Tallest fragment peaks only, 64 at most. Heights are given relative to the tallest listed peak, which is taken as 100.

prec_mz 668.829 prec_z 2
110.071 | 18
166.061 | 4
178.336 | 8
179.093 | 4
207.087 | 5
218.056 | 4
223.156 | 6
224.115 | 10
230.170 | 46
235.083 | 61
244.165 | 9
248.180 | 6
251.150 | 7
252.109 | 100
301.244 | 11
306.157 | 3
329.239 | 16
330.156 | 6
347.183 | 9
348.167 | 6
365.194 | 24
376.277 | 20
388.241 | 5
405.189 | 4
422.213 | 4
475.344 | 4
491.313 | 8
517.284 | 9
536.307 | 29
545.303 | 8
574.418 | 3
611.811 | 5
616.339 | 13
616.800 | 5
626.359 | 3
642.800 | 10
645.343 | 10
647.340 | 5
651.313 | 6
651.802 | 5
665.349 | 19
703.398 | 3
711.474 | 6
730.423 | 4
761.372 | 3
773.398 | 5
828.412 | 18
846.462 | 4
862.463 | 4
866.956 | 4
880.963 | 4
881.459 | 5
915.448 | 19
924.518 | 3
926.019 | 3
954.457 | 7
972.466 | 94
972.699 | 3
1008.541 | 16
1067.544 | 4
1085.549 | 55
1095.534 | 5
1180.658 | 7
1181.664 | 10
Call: NHLGSYEC(cam)K(tmt)
ID confidence: 99%
Modified residues: carbamidomethylation on C8 and a TMT 6/10/11-plex tag on K9 | Elemental formula: C54[13C]4H90N15[15N]O18S | Bond coverage: 8 of 8 | Protein: Splicing factor 3A subunit 2 (SF3A2, Q15428) | Residues: 49-57 | Organism: Homo sapiens | Observed mass: 1335.643 Da
Ions assigned:
Imm-H 110.071
int HL-CO 223.156
a2 224.115
tag ion 230.170
b2-NH3 235.083
int HL 251.150
b2 252.109
b3-H2O 347.183
b3-NH3 348.167
b3 365.194
y1 376.277
b4-NH3 405.189
b4 422.213
y2 536.307
y8 2+ 611.811
y3-H2O 647.340
y3 665.349
y4 828.412
y5 915.448
y6-H2O 954.457
y6 972.466
y7-H2O 1067.544
y7 1085.549

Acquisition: The sample under study is from Homo sapiens. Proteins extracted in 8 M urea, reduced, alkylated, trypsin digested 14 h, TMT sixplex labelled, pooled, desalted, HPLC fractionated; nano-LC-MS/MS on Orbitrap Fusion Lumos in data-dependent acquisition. Sample conditions: material: cultured cells. The proteins were cleaved with trypsin. Run on Orbitrap Fusion Lumos, fragmented with HCD.